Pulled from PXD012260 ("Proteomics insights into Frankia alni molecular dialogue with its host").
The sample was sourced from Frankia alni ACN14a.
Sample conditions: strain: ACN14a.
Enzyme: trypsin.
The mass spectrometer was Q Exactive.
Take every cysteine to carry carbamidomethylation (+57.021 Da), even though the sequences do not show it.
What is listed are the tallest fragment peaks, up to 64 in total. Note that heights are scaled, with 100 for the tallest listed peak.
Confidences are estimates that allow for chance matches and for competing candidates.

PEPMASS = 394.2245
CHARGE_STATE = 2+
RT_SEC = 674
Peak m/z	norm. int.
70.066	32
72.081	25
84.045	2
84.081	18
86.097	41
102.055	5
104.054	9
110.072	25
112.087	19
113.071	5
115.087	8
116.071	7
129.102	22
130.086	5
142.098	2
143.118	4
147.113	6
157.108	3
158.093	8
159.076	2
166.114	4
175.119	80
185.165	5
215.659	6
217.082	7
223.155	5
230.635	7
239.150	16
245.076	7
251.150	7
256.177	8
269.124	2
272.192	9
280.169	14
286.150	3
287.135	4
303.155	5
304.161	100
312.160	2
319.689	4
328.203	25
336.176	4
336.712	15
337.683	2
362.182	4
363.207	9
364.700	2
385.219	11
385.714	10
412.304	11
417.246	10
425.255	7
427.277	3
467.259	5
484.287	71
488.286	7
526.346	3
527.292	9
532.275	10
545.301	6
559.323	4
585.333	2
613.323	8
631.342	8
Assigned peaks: {"175.12": "y1", "304.16": "y2", "385.22": "b4", "484.29": "b5", "157.11": "y1-18", "158.09": "y1-17", "286.15": "y2-18", "287.14": "y2-17", "239.15": "b2-18", "467.26": "b5-17", "385.71": "parent-17(2+)", "72.08": "imm V", "84.05": "imm E-18", "84.08": "imm K-17", "102.06": "imm E", "112.09": "imm R-17"}
Putative peptide: KQAGVER
Probability: 0.90
Other possibilities: -
Formula: C32H58N12O11
Error: -0.4 ppm
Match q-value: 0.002
Protein's organism: Frankia alni
Precursor neutral mass: 786.434 Da
Peptide ends: one end was not made by the enzyme
Order not fixed by the main ion series: K1-G4